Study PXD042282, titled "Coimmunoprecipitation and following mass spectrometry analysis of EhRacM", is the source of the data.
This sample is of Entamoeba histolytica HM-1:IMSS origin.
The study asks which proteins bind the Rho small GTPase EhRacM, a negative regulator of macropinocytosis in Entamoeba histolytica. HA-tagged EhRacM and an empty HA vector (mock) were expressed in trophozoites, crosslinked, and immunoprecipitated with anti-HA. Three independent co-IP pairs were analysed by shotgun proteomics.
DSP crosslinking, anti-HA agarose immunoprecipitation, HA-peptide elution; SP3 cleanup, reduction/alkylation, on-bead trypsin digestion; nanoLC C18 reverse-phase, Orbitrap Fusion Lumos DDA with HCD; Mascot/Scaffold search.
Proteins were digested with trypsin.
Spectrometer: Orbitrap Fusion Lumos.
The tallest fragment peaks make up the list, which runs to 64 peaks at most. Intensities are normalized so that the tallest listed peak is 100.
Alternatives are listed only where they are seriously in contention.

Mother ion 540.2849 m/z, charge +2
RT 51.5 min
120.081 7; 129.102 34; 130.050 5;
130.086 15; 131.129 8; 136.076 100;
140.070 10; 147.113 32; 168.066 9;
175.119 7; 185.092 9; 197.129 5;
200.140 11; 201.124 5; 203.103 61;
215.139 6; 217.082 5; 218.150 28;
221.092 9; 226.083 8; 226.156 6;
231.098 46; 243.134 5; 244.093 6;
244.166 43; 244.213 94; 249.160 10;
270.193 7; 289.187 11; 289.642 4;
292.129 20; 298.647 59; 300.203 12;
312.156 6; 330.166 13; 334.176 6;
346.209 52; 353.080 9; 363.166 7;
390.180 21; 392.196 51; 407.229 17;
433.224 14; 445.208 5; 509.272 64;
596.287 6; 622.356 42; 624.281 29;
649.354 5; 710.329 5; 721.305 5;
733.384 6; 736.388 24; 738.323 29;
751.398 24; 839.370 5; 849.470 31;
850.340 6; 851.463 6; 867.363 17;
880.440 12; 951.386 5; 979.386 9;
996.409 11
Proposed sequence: TELSEIYPK
How sure: 0.99
Not ruled out: none
Chemical formula: C49H78N10O17 | Error: +0.6 ppm | Matched intensity: 35% | Cleavages seen: 6 of 8 | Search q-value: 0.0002 | Neutral mass: 1078.555 Da | Residues the ladder does not order: T1-E2, E5-I6
Annotation: y1-H2O 129.102 | y1-NH3 130.086 | imm(Y) 136.076 | y1 147.113 | a2 203.103 | y2-H2O 226.156 | b2 231.098 | y2 244.166 | internal ELS-H2O 312.156 | internal ELS 330.166 | y3 407.229 | y5 649.354 | y6 736.388 | y7 849.470